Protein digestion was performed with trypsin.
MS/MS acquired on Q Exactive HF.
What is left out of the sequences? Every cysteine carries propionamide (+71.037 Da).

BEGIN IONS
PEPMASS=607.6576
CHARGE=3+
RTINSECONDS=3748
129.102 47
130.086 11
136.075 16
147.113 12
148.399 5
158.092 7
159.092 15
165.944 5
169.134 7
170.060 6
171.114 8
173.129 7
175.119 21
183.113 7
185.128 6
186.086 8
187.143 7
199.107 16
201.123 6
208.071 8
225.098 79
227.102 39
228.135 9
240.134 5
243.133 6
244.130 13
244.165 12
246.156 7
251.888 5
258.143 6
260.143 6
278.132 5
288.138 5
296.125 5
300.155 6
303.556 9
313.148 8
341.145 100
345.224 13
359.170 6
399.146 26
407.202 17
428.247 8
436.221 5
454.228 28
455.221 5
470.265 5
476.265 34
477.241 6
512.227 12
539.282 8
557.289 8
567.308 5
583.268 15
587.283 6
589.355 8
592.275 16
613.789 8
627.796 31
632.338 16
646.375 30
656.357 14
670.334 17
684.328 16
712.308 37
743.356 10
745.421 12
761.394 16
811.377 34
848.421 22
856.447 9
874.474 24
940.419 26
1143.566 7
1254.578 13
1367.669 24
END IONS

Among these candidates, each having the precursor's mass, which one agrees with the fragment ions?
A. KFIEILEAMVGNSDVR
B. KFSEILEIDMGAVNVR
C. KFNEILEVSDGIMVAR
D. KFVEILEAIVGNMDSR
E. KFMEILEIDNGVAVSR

KFNEILEVSDGIMVAR, candidate C.

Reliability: 99%
Labelled peaks: y1-NH3 = 158.092; y1 = 175.119; y2 = 246.156; y3 = 345.224; y4 = 476.265; y5 = 589.355; b5 = 632.338; y6 = 646.375; b6 = 745.421; y7 = 761.394; y8 = 848.421; b7-H2O = 856.447; b7 = 874.474